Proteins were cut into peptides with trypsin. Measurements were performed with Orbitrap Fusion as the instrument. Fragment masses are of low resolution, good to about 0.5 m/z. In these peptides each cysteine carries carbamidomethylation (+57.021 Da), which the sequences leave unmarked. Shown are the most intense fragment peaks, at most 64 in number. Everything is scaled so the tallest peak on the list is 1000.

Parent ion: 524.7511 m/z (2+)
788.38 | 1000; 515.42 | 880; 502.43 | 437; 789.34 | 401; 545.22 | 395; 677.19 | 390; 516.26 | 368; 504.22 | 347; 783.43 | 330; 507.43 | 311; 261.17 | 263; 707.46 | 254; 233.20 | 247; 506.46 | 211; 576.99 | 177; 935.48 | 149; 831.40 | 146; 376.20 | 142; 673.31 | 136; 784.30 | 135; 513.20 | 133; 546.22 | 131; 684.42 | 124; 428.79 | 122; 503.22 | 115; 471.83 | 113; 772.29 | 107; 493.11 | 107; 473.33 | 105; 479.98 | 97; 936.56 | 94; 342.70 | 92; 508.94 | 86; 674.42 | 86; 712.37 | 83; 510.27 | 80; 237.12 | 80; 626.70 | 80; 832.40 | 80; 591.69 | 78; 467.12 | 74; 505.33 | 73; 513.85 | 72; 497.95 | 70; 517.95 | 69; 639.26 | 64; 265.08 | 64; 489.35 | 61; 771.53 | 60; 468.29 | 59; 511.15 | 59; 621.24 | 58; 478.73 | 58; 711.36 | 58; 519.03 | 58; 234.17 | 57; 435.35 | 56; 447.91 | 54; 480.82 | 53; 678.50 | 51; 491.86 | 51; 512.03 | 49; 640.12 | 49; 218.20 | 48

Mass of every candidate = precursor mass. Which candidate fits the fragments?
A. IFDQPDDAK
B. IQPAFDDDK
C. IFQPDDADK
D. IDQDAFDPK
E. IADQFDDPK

A, that is, IFDQPDDAK. Matched fragment ions of the b and y series: 11 for A, 4 for B, 5 for C, 5 for D and 4 for E.

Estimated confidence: almost certain, 99%
Identified fragments: 218.20 is y2; 233.20 is a2; 261.17 is b2; 376.20 is b3; 504.22 is b4; 505.33 is b4+i; 515.42 is prec-H2O^2; 545.22 is y5; 546.22 is y5+i; 673.31 is y6; 788.38 is y7; 789.34 is y7+i; 831.40 is b7; 832.40 is b7+i; 935.48 is y8; 936.56 is y8+i